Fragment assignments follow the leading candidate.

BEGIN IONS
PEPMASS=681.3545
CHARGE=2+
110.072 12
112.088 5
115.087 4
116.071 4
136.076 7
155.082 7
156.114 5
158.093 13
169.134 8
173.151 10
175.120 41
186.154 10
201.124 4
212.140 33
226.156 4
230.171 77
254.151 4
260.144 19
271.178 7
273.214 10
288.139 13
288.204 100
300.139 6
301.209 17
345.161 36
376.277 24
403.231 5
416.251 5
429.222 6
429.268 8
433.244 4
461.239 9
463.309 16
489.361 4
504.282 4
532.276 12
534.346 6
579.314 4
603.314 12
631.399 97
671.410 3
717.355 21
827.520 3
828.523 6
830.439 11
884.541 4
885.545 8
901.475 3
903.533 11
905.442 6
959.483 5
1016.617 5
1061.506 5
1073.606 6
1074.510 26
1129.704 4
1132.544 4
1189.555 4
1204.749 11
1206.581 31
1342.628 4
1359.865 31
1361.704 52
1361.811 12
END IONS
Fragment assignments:
y1	175.12
y2	288.20
y3	403.23
y8	901.48
y9	1061.51
b1	301.21
b2	461.24
b3	532.28
b4	603.31
b5	717.36
b6	830.44
b7	959.48
b8	1074.51
y1-NH3	158.09
y2-NH3	271.18
a1	273.21
a2	433.24
a3	504.28
parent	1361.70
imm(R-NH3)	112.09
tag ion	230.17
First choice: (tmt)-AC(cam)AANIEDLR (very strong, 99%)
Modified residues: a TMT 6/10/11-plex tag on the N-terminus and carbamidomethylation on C2 | Chemical formula: C53[13C]4H97N16[15N]O19S | Intensity explained: 46% | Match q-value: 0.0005 | Order not shown by the fragments: none

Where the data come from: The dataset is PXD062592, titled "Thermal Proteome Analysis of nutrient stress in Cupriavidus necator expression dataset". Species: Cupriavidus necator H16. Sample conditions: strain: H16; material: cells. Digest: trypsin. Mass spectrometer: Q Exactive. Fragment peaks have been charge-reduced to 1+ wherever their charge could be determined.